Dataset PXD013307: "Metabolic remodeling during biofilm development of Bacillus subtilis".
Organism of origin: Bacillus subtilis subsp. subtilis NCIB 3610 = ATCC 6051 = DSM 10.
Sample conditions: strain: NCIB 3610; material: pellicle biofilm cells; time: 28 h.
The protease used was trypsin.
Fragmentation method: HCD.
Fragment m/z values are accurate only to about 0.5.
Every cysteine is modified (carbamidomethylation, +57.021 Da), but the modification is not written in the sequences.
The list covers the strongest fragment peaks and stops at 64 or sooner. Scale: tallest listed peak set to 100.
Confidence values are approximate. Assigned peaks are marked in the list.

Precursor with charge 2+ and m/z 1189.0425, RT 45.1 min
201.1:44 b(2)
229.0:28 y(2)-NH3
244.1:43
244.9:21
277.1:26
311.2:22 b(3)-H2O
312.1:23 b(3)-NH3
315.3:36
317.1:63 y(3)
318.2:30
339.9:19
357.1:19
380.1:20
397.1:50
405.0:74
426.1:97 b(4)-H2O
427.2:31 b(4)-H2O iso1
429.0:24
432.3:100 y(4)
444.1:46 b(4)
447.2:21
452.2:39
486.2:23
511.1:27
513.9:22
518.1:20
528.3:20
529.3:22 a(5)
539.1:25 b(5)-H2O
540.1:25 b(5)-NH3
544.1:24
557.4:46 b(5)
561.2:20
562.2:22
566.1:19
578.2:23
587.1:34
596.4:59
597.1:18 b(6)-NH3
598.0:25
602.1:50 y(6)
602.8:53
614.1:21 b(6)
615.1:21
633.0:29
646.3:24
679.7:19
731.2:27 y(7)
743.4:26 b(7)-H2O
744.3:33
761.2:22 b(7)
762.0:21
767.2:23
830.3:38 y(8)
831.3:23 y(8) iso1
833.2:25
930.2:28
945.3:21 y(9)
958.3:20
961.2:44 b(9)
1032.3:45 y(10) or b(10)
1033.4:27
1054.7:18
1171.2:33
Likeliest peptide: EAQDLGFAEADPTSDVEGLDAAR, 0.99
Modifications: none; Chemical formula: C99H153N27O41; Precursor mass error: -0.5 ppm; Backbone bonds with an ion: 12 of 22; Protein's organism: Bacillus subtilis; Order taken from the database: E1-A2, Q3-D4, A8-E9, A10-S14, G18-L19, A21-R23